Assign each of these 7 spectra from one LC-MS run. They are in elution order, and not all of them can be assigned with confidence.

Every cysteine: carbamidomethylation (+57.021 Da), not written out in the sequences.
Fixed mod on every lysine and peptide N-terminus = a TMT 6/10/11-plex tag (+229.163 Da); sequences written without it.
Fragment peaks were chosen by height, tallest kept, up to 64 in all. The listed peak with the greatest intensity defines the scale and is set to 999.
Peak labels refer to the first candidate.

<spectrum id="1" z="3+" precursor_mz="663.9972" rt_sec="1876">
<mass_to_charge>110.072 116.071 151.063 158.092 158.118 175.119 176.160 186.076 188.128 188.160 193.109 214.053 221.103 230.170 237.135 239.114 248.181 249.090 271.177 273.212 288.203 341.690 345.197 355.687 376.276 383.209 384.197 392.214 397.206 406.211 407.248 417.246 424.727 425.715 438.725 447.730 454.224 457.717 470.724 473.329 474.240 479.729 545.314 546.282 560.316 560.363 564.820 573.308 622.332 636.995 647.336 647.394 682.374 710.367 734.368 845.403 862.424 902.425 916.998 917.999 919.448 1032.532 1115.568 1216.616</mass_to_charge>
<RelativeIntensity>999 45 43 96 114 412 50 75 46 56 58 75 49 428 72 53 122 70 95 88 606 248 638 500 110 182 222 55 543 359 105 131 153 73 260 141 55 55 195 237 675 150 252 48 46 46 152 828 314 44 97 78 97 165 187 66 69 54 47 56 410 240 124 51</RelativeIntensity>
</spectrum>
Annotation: {"175.12": "y1", "288.20": "y2", "417.25": "y3", "647.34": "y5", "734.37": "y6", "862.42": "y7", "919.45": "y8", "1032.53": "y9", "345.20": "b1", "474.24": "b2", "573.31": "b3", "710.37": "b4", "355.69": "b4^2+", "406.21": "b5^2+", "479.73": "b6^2+", "158.09": "y1-NH3", "271.18": "y2-NH3", "845.40": "y7-NH3", "902.43": "y8-NH3", "1115.57": "y10-CH4SO", "1216.62": "y11-CH4SO", "397.21": "b5-H2O^2+", "470.72": "b6-H2O^2+", "545.31": "a3", "682.37": "a4", "221.10": "internal HT-H2O", "237.14": "internal VH", "239.11": "internal HT", "249.09": "internal TM[Oxidation]", "110.07": "imm H", "230.17": "tag ion"}
Top candidate: N[Deamidated]EVHTM[Oxidation]LGQSTEEIR 99%
Chemical formula: C79[13C]4H137N22[15N]O31S | Monoisotopic mass: 1988.9676 Da | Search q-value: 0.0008

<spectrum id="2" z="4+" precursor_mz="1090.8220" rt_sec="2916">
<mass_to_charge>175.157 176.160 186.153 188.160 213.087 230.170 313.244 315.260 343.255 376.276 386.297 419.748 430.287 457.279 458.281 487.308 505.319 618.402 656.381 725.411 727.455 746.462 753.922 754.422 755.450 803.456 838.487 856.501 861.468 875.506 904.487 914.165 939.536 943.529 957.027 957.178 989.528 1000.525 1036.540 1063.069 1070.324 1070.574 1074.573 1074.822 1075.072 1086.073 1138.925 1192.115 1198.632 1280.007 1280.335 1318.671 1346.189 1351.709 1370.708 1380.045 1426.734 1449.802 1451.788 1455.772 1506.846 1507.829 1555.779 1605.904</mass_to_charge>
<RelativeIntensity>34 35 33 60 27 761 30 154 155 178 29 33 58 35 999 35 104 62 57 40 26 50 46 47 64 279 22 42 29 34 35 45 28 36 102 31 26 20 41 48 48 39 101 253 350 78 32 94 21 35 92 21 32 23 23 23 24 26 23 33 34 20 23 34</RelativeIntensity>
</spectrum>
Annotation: {"376.28": "y1", "505.32": "y2", "618.40": "y3", "746.46": "y4", "875.51": "y5", "1449.80": "y8", "725.41": "y8^2+", "1506.85": "y9", "753.92": "y9^2+", "1605.90": "y10", "803.46": "y10^2+", "904.49": "y12^2+", "1036.54": "y14^2+", "1086.07": "y15^2+", "1192.12": "y17^2+", "914.17": "y18^3+", "957.18": "y19^3+", "343.26": "b1", "458.28": "b2", "656.38": "b4", "755.45": "b5", "856.50": "b6", "487.31": "y2-H2O", "838.49": "b6-H2O", "939.54": "b7-CH4SO", "1070.57": "b8-CH4SO", "1198.63": "b9-CH4SO", "1555.78": "b12-CH4SO", "315.26": "a1", "430.29": "a2", "727.46": "a5", "1074.57": "parent-CH4SO^4+", "213.09": "internal DP", "230.17": "tag ion", "754.42": "y9^2+ isotope", "1074.82": "parent-CH4SO^4+ isotope", "1075.07": "parent-CH4SO^4+ 2nd isotope"}
Top candidate: IDPTVTM[Oxidation]MQVEEKPDVTYSDVGGCKEQIEK as its M+1 isotope 50% or IDPTVTMM[Oxidation]QVEEKPDVTYSDVGGCKEQIEK as its M+1 isotope 45%
The doubt is over which residue is modified.

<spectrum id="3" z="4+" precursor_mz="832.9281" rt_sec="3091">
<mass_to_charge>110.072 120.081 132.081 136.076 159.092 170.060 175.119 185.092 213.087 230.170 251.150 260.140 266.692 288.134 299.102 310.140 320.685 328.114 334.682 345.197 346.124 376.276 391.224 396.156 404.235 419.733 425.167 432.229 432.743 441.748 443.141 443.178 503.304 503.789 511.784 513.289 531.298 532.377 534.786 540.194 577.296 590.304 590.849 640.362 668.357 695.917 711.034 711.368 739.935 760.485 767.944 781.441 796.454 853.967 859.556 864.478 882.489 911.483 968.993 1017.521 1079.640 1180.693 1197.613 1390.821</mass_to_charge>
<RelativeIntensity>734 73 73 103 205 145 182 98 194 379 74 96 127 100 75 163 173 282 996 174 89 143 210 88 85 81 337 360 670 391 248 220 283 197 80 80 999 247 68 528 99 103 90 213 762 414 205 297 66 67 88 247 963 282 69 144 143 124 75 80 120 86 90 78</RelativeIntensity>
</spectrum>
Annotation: {"175.12": "y1", "532.38": "y2", "266.69": "y2^2+", "760.49": "y4", "859.56": "y5", "1079.64": "y7", "1180.69": "y8", "590.85": "y8^2+", "1390.82": "y10", "695.92": "y10^2+", "767.94": "y12^2+", "796.45": "y13^2+", "853.97": "y14^2+", "911.48": "y15^2+", "968.99": "y16^2+", "1017.52": "y17^2+", "711.03": "y18^3+", "345.20": "b1", "432.23": "b2", "531.30": "b3", "668.36": "b4", "334.68": "b4^2+", "781.44": "b5", "391.22": "b5^2+", "882.49": "b6", "441.75": "b6^2+", "534.79": "b7^2+", "1197.61": "b8", "513.29": "b3-H2O", "864.48": "b6-H2O", "432.74": "b6-H2O^2+", "590.30": "b8-H2O^2+", "404.24": "a2", "503.30": "a3", "640.36": "a4", "185.09": "internal SP", "213.09": "internal PD", "251.15": "internal HL", "260.14": "internal TW-CO", "288.13": "internal TW", "310.14": "internal PPD", "328.11": "internal PDD", "425.17": "internal PPDD", "443.14": "internal PDDD", "540.19": "internal PPDDD", "110.07": "imm H", "136.08": "imm Y", "159.09": "imm W", "230.17": "tag ion", "711.37": "y18^3+ isotope"}
Top candidate: DSVHLTWEPPDDDGGSPLTGYVVEKR as its M+1 isotope 99%
Chemical formula: C142[13C]8H229N35[15N]2O48 | Monoisotopic mass: 3326.6825 Da | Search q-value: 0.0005

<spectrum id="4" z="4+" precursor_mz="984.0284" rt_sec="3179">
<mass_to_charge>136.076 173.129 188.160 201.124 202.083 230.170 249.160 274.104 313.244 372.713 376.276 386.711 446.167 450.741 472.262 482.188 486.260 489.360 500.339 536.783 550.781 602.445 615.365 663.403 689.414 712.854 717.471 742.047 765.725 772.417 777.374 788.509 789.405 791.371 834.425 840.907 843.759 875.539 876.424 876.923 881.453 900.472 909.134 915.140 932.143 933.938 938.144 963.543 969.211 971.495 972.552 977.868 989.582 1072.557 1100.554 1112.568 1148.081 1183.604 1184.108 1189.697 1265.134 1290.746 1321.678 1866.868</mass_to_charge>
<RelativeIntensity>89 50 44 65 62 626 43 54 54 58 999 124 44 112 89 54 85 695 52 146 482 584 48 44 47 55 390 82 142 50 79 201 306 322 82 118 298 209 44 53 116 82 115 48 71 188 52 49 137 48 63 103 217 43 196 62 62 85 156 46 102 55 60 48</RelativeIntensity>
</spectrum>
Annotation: -
Top candidate: no peptide assigned

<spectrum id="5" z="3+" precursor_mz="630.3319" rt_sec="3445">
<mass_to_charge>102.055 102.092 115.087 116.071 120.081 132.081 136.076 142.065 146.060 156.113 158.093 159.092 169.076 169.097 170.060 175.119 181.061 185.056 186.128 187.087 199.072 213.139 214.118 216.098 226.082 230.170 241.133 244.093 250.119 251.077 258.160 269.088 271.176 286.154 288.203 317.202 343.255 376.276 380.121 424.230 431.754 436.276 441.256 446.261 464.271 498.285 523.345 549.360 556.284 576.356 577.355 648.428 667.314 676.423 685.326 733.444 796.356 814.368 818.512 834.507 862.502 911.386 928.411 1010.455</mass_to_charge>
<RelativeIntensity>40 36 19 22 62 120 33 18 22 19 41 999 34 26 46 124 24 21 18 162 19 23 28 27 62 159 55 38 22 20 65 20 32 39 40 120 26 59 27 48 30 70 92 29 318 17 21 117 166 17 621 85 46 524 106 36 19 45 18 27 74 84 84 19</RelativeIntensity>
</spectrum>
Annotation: {"175.12": "y1", "288.20": "y2", "441.26": "y3", "556.28": "y4", "685.33": "y5", "814.37": "y6", "928.41": "y7", "317.20": "b1", "464.27": "b2", "577.36": "b3", "676.42": "b4", "862.50": "b5", "158.09": "y1-NH3", "271.18": "y2-NH3", "424.23": "y3-NH3", "667.31": "y5-H2O", "796.36": "y6-H2O", "911.39": "y7-NH3", "1010.46": "y8-NH3", "446.26": "b2-H2O", "436.28": "a2", "549.36": "a3", "648.43": "a4", "834.51": "a5", "214.12": "internal VN", "216.10": "internal NE-CO", "226.08": "internal NE-H2O", "244.09": "internal NE", "258.16": "internal VW-CO", "269.09": "internal DH[Oxidation]", "286.15": "internal VW", "102.06": "imm E", "120.08": "imm F", "159.09": "imm W", "230.17": "tag ion"}
Top candidate: SFLVWVNEEDH[Oxidation]LR 75%

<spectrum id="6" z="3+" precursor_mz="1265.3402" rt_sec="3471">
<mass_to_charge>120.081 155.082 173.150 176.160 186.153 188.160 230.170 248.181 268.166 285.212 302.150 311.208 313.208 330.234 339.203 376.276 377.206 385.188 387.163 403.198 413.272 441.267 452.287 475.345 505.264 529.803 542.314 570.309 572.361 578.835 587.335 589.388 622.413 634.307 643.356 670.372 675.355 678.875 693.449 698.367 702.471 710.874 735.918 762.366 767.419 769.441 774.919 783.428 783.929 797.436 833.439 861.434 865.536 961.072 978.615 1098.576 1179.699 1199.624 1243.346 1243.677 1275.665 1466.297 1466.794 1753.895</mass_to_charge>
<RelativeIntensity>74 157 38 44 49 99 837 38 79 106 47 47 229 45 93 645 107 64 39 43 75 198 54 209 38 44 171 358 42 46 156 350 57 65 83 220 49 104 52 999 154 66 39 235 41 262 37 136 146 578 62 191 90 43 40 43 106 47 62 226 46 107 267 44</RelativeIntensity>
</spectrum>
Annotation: {"376.28": "y1", "475.35": "y2", "589.39": "y3", "702.47": "y4", "865.54": "y5", "978.62": "y6", "1179.70": "y8", "783.43": "y11^2+", "1466.30": "y25^2+", "377.21": "b1", "505.26": "b2", "634.31": "b3", "762.37": "b4", "861.43": "b5", "572.36": "y3-NH3", "774.92": "y11-NH3^2+", "441.27": "b2-CH4SO", "570.31": "b3-CH4SO", "698.37": "b4-CH4SO", "797.44": "b5-CH4SO", "1098.58": "b8-CH4SO", "1199.62": "b9-CH4SO", "1466.79": "b12-CH4SO", "833.44": "a5", "1243.35": "parent-CH4SO^3+", "268.17": "internal PGL", "302.15": "internal PGF", "339.20": "internal PGLA", "387.16": "internal DRD", "403.20": "internal PGFT", "452.29": "internal PGLAI", "120.08": "imm F", "230.17": "tag ion", "783.93": "y11^2+ isotope", "1243.68": "parent-CH4SO^3+ isotope"}
Top candidate: M[Oxidation]QEQVPGFTPGLAILQVGDRDDSNLYINVK as its M+2 isotope 80% or M[Oxidation]QEQVPGFTPGLAILQ[Deamidated]VGDRDDSNLYINVK as its M+1 isotope 5%
Deamidation and a 13C precursor both add about 1 Da.

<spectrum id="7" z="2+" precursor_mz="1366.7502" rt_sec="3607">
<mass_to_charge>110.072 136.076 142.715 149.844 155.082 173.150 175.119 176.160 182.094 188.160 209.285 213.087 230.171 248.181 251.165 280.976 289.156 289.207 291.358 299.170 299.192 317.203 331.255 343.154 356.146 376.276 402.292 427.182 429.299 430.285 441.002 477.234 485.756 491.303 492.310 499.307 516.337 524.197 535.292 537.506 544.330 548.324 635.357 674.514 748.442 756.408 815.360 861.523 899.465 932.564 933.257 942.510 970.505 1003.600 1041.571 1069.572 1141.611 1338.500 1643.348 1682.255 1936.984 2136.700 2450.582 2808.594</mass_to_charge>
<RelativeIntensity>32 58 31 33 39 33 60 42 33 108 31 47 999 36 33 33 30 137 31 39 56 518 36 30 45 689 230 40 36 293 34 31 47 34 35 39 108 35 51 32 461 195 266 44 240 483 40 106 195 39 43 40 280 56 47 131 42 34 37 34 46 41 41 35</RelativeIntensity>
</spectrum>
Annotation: {"376.28": "y1", "491.30": "y2", "548.32": "y3", "635.36": "y4", "748.44": "y5", "861.52": "y6", "932.56": "y7", "1003.60": "y8", "317.20": "b1", "430.29": "b2", "544.33": "b3", "756.41": "b5", "899.47": "b6", "970.51": "b7", "1069.57": "b8", "289.21": "a1", "402.29": "a2", "516.34": "a3", "942.51": "a7", "213.09": "internal PD", "299.17": "internal AVQ", "356.15": "internal PDE[Methyl]", "427.18": "internal PDE[Methyl]A", "136.08": "imm Y", "230.17": "tag ion"}
Top candidate: SINPDE[Methyl]AVAYGAAVQAAILSGDK 90%
Chemical formula: C115[13C]8H200N28[15N]2O39 | Monoisotopic mass: 2731.4798 Da | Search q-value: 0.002

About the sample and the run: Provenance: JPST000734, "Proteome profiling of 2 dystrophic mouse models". Organism(s): Mus musculus. Recorded for this sample: strain: C57BL/6 background; material: tibialis anterior muscle; health: mixed: healthy and Duchenne muscular dystrophy models; time: 16 weeks of age; multiplexed genotypes: wild type, mdx, mdx52 (3 mice each); fraction: IEF fraction 28. The proteins underwent trypsin digestion. The mass spectrometer used was Q Exactive, with HCD as the fragmentation method.